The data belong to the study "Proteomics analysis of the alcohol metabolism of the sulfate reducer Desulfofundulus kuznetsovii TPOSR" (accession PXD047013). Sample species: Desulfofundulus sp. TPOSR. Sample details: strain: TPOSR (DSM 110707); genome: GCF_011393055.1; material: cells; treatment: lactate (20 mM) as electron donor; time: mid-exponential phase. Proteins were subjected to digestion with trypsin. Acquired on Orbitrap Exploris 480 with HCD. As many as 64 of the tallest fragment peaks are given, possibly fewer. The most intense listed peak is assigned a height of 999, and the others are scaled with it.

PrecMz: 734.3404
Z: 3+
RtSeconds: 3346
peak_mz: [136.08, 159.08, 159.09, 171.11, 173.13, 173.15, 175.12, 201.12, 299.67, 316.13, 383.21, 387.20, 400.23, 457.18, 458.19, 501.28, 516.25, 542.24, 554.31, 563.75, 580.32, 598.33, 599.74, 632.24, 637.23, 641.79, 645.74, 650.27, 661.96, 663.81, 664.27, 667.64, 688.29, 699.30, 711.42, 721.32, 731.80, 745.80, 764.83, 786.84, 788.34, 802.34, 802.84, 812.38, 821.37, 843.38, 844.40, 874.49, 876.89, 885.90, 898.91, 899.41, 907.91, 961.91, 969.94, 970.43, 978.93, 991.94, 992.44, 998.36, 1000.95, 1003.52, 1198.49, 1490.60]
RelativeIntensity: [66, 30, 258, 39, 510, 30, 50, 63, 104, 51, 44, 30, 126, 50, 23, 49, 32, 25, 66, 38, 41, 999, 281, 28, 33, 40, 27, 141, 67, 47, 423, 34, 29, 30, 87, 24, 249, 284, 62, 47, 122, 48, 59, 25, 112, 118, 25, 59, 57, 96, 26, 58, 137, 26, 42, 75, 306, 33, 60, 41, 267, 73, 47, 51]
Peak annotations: 175.12 y1 +R; 400.23 y3 +PQ; 501.28 y4 +T; 598.33 y5 +P; 299.67 y5++; 711.42 y6 +I; 874.49 y7 +Y; 1003.52 y8 +E; 721.32 y12++; 786.84 y13++ +M; 843.38 y14++ +L; 907.91 y15++ +E; 1000.95 y16++ +W; 667.64 y16+++; 201.12 b2 +SI; 387.20 b3 +W; 516.25 b4 +E; 1198.49 b10; 1490.60 b12 +EY; 383.21 y3-NH3; 580.32 y5-H2O; 898.91 y15-H2O++; 899.41 y15-NH3++; 991.94 y16-H2O++; 992.44 y16-NH3++; 173.13 a2; 171.11 int AV; 316.13 int WE; 136.08 Imm-Y; 159.09 Imm-W
Match: SIWELMDAVDEYIPTPQR and a calcium ion in place of two protons (+37.947 Da), position not fixed by the fragments (prob. 0.90)
Protein: Elongation factor Tu (tuf, A0A1M6M036)
Location: 193-210
Measured neutral mass: 2199.999 Da